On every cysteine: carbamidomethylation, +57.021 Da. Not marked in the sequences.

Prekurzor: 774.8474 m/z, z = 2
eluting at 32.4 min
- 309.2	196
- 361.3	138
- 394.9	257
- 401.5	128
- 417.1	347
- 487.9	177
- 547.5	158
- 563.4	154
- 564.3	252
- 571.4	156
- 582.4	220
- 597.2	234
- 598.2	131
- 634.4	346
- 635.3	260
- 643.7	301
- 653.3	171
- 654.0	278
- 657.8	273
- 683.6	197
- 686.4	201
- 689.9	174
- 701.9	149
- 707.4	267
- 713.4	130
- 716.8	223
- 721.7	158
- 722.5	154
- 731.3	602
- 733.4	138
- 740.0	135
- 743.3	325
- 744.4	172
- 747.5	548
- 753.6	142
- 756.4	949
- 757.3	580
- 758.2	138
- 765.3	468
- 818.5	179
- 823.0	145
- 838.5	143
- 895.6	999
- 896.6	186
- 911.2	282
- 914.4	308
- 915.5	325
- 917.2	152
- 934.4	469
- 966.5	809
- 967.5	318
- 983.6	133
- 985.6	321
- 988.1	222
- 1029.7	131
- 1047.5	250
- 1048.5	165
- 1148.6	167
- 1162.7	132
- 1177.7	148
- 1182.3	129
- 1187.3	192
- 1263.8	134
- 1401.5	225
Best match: YAM[Oxidation]SLAGMCDASVR via the M+1 peak
Est. probability: 0.99
Chemical formula: C62H102N18O22S3
Monoisotopic mass: 1546.6578 Da
Intensity explained: 27%
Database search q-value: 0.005
Peak annotations: y(3) = 361.3 | y(5) = 547.5 | b(5)-18 = 564.3 | b(5) = 582.4 | b(6) = 653.3 | y(6) = 707.4 | parent-18^2+ = 765.3 | y(7) = 838.5 | y(8) = 895.6 | y(8) 13C = 896.6 | y(9) = 966.5 | y(9) 13C = 967.5 | b(9)-18 = 983.6 | y(11)-18 = 1148.6

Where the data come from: Sample conditions: organism: Thraustochytrium sp; strain: ATCC 26185; material: cells; treatment: NaCl 0 g/L. The protease used was trypsin. Fragmentation used: CID. Expect fragment mass errors of up to 0.5 m/z.